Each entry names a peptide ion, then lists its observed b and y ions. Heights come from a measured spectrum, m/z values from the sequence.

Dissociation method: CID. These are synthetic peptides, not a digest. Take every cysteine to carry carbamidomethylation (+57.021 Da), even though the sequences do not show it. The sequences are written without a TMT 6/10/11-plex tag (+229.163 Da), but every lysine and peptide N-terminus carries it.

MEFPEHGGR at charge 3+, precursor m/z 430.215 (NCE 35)
175.119=90 [y1] | 213.614=480 [y4++] | 232.140=30 [y2] | 278.135=30 [y5++] | 289.162=550 [y3] |
326.662=610 [y6++] | 361.211=350 [b1] | 400.196=690 [y7++] | 426.221=120 [y4] | 464.717=10 [y8++] |
490.253=880 [b2] | 500.742=420 [b6++] | 529.252=60 [b7++] | 555.263=290 [y5] | 557.763=80 [b8++] |
637.322=1000 [b3] | 652.316=220 [y6] | 863.417=290 [b5]

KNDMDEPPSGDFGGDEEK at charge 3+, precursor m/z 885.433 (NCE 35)
351.239=20 [b2++] | 376.276=90 [y1] | 408.753=360 [b3++] | 432.219=10 [y6++] | 474.273=170 [b4++] |
505.318=70 [y2] | 531.786=1000 [b5++] | 587.428=40 [b1] | 596.308=470 [b6++] | 634.361=240 [y3] |
635.293=50 [y10++] | 644.834=150 [b7++] | 683.820=60 [y11++] | 693.360=30 [b8++] | 701.471=30 [b2] |
732.346=920 [y12++] | 736.876=70 [b9++] | 749.388=50 [y4] | 765.387=60 [b10++] | 796.867=40 [y13++] |
806.409=90 [y5] | 816.498=80 [b3] | 822.901=500 [b11++] | 854.381=150 [y14++] | 863.431=280 [y6] |
924.946=60 [b13++] | 947.538=30 [b4] | 953.456=20 [b14++] | 1010.499=590 [y7] | 1034.436=20 [y17++] |
1062.565=210 [b5] | 1075.491=60 [b16++] | 1125.526=70 [y8] | 1140.012=30 [b17++] | 1182.548=110 [y9] |
1191.608=500 [b6] | 1269.580=40 [y10] | 1288.661=10 [b7] | 1366.632=120 [y11] | 1463.685=240 [y12] |
1592.728=100 [y13] | 1838.795=50 [y15]

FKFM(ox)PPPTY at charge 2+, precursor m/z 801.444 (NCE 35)
283.129=10 [y2] | 377.239=20 [b1] | 380.182=80 [y3] | 477.234=300 [y4] | 514.804=200 [b4++] |
563.330=140 [b5++] | 574.287=890 [y5] | 611.857=20 [b6++] | 660.383=10 [b7++] | 710.907=280 [b8++] |
721.323=20 [y6] | 734.497=60 [b2] | 881.565=110 [b3] | 1028.600=1000 [b4] | 1125.653=40 [b5] |
1225.649=20 [y8]

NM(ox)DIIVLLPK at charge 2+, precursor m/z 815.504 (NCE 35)
344.213=30 [b1] | 376.276=140 [y1] | 456.328=30 [y6++] | 473.328=1000 [y2] | 491.249=30 [b2] |
570.384=10 [y8++] | 586.413=210 [y3] | 606.275=200 [b3] | 643.901=10 [y9++] | 699.497=150 [y4] |
719.360=100 [b4] | 798.565=160 [y5] | 832.444=90 [b5] | 911.649=80 [y6] | 931.512=170 [b6] |
1024.733=190 [y7] | 1044.596=220 [b7] | 1139.760=20 [y8] | 1157.680=370 [b8] | 1254.733=30 [b9] |
1286.796=10 [y9]

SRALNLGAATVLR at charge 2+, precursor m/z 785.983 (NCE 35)
288.203=43 [y2] | 315.700=14 [y6++] | 317.202=58 [b1] | 387.271=58 [y3] | 400.753=29 [y8++] |
442.779=43 [b6++] | 457.775=43 [y9++] | 471.290=145 [b7++] | 473.303=290 [b2] | 488.319=58 [y4] |
506.809=174 [b8++] | 514.317=43 [y10++] | 542.327=391 [b9++] | 544.340=72 [b3] | 559.356=87 [y5] |
592.851=1000 [b10++] | 627.886=116 [y12++] | 630.393=72 [y6] | 642.385=696 [b11++] | 657.424=145 [b4] |
687.415=217 [y7] | 698.927=855 [b12++] | 771.467=203 [b5] | 800.499=130 [y8] | 884.552=101 [b6] |
914.542=130 [y9] | 941.573=87 [b7] | 1012.610=159 [b8] | 1027.626=232 [y10] | 1083.647=174 [b9] |
1098.663=652 [y11] | 1184.695=159 [b10] | 1254.764=14 [y12] | 1283.763=217 [b11] | 1396.847=826 [b12]

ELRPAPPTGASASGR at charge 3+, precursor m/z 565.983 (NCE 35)
175.119=40 [y1] | 232.140=10 [y2] | 314.703=260 [b3++] | 319.172=30 [y3] | 353.678=20 [y8++] |
359.213=260 [b1] | 363.229=70 [b4++] | 390.210=80 [y4] | 398.748=310 [b5++] | 402.204=120 [y9++] |
447.274=130 [b6++] | 450.730=1000 [y10++] | 472.297=140 [b2] | 477.242=100 [y5] | 495.800=100 [b7++] |
534.775=40 [y12++] | 546.324=180 [b8++] | 548.279=80 [y6] | 574.835=130 [b9++] | 605.300=250 [y7] |
610.353=280 [b10++] | 612.826=90 [y13++] | 628.398=100 [b3] | 653.869=500 [b11++] | 669.368=870 [y14++] |
689.388=420 [b12++] | 706.348=190 [y8] | 725.451=60 [b4] | 732.904=360 [b13++] | 761.415=300 [b14++] |
796.488=80 [b5] | 803.401=480 [y9] | 900.453=460 [y10] | 971.490=20 [y11] | 1068.543=290 [y12]

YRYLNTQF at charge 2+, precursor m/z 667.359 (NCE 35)
294.145=10 [y2] | 393.234=60 [b1] | 395.193=30 [y3] | 413.245=150 [b4++] | 470.266=140 [b5++] |
471.246=20 [y7++] | 509.235=30 [y4] | 520.790=90 [b6++] | 549.335=100 [b2] | 584.819=1000 [b7++] |
712.398=30 [b3] | 785.383=20 [y6] | 825.482=50 [b4] | 939.525=50 [b5] | 941.484=80 [y7] |
1040.573=50 [b6] | 1168.631=40 [b7]

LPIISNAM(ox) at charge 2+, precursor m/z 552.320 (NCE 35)
166.053=153 [y1] | 237.090=212 [y2] | 343.254=247 [b1] | 351.133=141 [y3] | 438.165=600 [y4] |
440.307=94 [b2] | 553.391=12 [b3] | 666.475=1000 [b4] | 753.507=306 [b5] | 761.386=141 [y7] |
867.550=341 [b6] | 938.587=894 [b7]

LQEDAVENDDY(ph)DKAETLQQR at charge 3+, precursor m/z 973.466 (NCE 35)
303.178=30 [y2] | 343.254=70 [b1] | 431.236=50 [y3] | 471.313=110 [b2] | 544.320=70 [y4] |
600.355=120 [b3] | 601.856=1000 [y8++] | 645.368=290 [y5] | 659.370=80 [y9++] | 715.382=900 [b4] |
774.410=90 [y6] | 780.885=370 [y10++] | 786.419=190 [b5] | 838.398=320 [y11++] | 845.448=110 [y7] |
885.488=270 [b6] | 895.912=160 [y12++] | 952.933=470 [y13++] | 1014.531=190 [b7] | 1017.454=70 [y14++] |
1037.474=80 [b13++] | 1066.989=50 [y15++] | 1072.993=70 [b14++] | 1102.507=670 [y16++] | 1128.573=190 [b8] |
1137.514=310 [b15++] | 1160.021=100 [y17++] | 1188.038=50 [b16++] | 1202.705=60 [y8] | 1224.542=10 [y18++] |
1243.600=410 [b9] | 1244.580=220 [b17++] | 1288.571=10 [y19++] | 1308.610=170 [b18++] | 1317.732=10 [y9] |
1358.627=340 [b10] | 1372.639=280 [b19++] | 1560.762=30 [y10] | 1601.657=20 [b11] | 1675.789=10 [y11] |
1716.684=250 [b12] | 1790.816=20 [y12]

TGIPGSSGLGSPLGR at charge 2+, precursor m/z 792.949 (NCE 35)
331.218=60 [b1] | 388.239=260 [b2] | 442.277=40 [y4] | 501.323=490 [b3] | 529.309=10 [y5] |
586.331=30 [y6] | 655.398=20 [b5] | 699.415=10 [y7] | 742.430=20 [b6] | 756.436=30 [y8] |
829.462=20 [b7] | 843.468=30 [y9] | 886.483=20 [b8] | 930.500=20 [y10] | 987.522=40 [y11] |
999.567=40 [b9] | 1056.589=30 [b10] | 1084.575=1000 [y12] | 1143.621=80 [b11] | 1197.659=20 [y13] |
1254.680=90 [y14] | 1353.758=10 [b13] | 1410.779=20 [b14]

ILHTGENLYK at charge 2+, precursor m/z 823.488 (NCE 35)
343.254=530 [b1] | 376.276=270 [y1] | 456.338=660 [b2] | 497.780=30 [b7++] | 539.339=350 [y2] |
554.322=80 [b8++] | 593.397=490 [b3] | 595.822=120 [y8++] | 635.853=30 [b9++] | 652.423=350 [y3] |
694.445=250 [b4] | 751.466=100 [b5] | 766.466=400 [y4] | 880.509=260 [b6] | 895.509=120 [y5] |
952.530=780 [y6] | 994.552=170 [b7] | 1053.578=1000 [y7] | 1107.636=230 [b8] | 1190.637=840 [y8] |
1270.699=230 [b9] | 1303.721=630 [y9]